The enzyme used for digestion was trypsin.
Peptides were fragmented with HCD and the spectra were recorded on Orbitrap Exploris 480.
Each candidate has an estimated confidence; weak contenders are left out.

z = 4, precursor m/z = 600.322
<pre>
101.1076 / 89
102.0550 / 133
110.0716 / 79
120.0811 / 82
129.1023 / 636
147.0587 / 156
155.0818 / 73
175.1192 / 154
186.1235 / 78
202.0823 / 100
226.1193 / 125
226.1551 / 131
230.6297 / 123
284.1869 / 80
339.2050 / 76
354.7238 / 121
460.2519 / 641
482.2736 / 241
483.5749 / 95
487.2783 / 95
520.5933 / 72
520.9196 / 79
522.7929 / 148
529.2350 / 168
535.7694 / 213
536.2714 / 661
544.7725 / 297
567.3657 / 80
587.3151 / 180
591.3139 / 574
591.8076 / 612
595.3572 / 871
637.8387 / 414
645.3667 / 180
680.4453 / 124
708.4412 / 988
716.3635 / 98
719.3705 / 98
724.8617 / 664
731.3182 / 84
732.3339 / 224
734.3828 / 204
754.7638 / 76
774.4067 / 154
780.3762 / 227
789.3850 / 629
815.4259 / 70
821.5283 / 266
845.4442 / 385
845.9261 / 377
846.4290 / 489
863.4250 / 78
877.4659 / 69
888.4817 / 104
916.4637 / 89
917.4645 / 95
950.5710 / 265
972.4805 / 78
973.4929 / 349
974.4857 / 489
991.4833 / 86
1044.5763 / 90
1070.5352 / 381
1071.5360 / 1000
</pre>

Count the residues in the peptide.
The peptide has 21 residues.

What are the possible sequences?
PRDIIILEC[Propionamide]TEAKAEGKPTSR [90%]

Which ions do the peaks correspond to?
immonium K at 101.1076, immonium E at 102.0550, y1 at 175.1192, internal GK at 186.1235, internal KP at 226.1551, y4++ at 230.6297, b6++ at 354.7238, y4 at 460.2519, b4 at 482.2736, y13+++ at 483.5749, y9++ at 487.2783, y10++ at 522.7929, a5 at 567.3657, y11++ at 587.3151, b5 at 595.3572, y12++ at 637.8387, y6 at 645.3667, a6 at 680.4453, b6 at 708.4412, y13++ at 724.8617, y7 at 774.4067, y14-H2O++ at 780.3762, y14++ at 789.3850, b7 at 821.5283, y8 at 845.4442, y15++ at 845.9261, y15++ iso1 at 846.4290, b15++ at 877.4659, b8 at 950.5710, y10 at 1044.5763

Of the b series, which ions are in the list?
b4, b5, b6, b7, b8 and b15.

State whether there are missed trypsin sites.
Yes, 2: after R2 and K13.

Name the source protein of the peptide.
Large ribosomal subunit protein bL33 (rpmG, B2ULP6), residues 2 to 22.